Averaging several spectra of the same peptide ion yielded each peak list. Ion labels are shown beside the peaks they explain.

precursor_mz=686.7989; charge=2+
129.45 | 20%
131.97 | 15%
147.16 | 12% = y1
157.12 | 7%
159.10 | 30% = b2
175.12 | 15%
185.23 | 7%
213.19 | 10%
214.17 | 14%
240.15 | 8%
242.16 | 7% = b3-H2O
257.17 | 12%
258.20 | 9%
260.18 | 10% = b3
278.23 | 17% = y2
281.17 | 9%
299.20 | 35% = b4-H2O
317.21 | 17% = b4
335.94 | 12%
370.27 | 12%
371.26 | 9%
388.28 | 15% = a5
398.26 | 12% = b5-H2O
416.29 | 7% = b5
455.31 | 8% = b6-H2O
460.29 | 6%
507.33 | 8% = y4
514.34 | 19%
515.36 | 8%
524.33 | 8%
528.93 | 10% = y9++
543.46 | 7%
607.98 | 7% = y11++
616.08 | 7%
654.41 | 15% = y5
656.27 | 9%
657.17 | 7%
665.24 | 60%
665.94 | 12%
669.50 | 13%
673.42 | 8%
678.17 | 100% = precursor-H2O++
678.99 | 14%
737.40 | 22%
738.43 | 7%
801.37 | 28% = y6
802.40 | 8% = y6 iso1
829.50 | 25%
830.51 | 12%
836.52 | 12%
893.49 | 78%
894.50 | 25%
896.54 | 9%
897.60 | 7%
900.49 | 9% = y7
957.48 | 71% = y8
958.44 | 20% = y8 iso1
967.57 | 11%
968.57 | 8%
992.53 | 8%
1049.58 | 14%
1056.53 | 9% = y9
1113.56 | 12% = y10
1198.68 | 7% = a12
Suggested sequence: SATGVGVM[+15.9949]M[+15.9949]NDMK (prob. 0.98)
PTMs: oxidation on M8 and oxidation on M9; Formula: C53H93N15O21S3; Explained intensity: 45%; Residues whose order the peaks leave open: S1-A2, N10-D11

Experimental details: The sample is from Zea mays. Fragmentation by HCD. Fragment tolerance: 0.5 m/z.